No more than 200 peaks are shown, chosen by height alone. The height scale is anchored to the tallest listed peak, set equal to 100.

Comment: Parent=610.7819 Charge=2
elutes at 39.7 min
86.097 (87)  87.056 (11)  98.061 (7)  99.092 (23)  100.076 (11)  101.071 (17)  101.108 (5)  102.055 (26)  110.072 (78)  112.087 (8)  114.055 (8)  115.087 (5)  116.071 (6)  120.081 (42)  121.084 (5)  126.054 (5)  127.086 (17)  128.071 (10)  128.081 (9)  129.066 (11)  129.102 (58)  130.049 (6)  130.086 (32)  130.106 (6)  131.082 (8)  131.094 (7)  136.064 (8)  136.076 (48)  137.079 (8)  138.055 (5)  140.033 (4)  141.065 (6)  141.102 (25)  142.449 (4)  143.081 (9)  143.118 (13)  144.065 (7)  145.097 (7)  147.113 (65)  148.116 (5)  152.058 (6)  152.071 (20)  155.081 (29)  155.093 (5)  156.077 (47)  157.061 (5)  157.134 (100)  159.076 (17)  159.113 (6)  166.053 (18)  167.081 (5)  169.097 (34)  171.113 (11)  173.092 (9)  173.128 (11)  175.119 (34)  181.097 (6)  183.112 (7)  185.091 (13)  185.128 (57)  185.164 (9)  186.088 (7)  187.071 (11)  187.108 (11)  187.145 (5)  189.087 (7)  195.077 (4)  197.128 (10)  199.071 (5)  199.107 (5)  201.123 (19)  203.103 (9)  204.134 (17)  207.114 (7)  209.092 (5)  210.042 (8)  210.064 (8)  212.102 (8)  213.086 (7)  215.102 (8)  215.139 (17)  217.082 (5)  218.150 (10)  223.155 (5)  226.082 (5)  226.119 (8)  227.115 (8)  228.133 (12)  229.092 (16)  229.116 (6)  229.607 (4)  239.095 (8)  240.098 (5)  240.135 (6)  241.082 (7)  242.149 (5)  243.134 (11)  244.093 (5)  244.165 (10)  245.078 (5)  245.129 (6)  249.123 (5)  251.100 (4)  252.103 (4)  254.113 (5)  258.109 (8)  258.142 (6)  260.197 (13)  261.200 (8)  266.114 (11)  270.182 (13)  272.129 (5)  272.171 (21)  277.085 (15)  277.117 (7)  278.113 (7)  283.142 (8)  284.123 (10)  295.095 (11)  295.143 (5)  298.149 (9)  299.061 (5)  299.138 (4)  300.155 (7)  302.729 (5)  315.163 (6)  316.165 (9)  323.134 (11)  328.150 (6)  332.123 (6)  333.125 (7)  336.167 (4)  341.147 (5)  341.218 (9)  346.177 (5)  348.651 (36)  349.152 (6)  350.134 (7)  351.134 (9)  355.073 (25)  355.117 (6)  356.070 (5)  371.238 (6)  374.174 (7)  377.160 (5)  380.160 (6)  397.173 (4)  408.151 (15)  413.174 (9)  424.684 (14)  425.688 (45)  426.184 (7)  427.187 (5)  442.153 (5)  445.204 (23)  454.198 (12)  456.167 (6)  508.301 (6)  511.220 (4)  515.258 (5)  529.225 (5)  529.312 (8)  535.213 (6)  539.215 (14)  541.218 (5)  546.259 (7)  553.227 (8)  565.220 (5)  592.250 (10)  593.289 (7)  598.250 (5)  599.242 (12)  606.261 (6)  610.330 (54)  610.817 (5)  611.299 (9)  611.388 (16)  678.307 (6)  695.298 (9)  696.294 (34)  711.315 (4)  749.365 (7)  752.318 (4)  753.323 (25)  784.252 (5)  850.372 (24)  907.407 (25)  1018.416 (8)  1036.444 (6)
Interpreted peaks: 156.077 y(1) +H; 227.115 y(2) +A; 298.149 y(3) +A; 413.174 y(4) +D; 599.242 y(6) +GE; 696.294 y(7) +P; 348.651 y(7)++; 377.160 y(8)++ +G; 850.372 y(9) +P; 425.688 y(9)++; 454.198 y(10)++ +G; 185.128 b(2) +AL; 1018.416 y(11)-H2O; 157.134 a(2); 212.102 int. GPG; 258.109 int. DAA; 266.114 int. EGP-H2O; 284.123 int. EGP; 300.155 int. LEG; 341.147 int. EGPG; 553.227 int. PGPGED; 86.097 imm. L/I; 102.055 imm. E; 110.072 imm. H; 349.152 y(7)++ M+1
Interpretation: ALEGPGPGEDAAH 99%
Calculated monoisotopic mass: 1219.5469 Da | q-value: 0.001 | From protein: V-type proton ATPase subunit D (vha-14, P34462) | Species: Caenorhabditis elegans | Observed mass: 1219.549 Da | Peptide ends: one end was not made by the enzyme | Residues the ladder does not order: A1-L2, G8-E9

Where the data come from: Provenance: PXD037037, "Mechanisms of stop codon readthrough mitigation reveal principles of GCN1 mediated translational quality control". Species in the dataset: Caenorhabditis elegans and Homo sapiens. Digestion of the proteins employed trypsin. Measured on Q Exactive HF (HCD).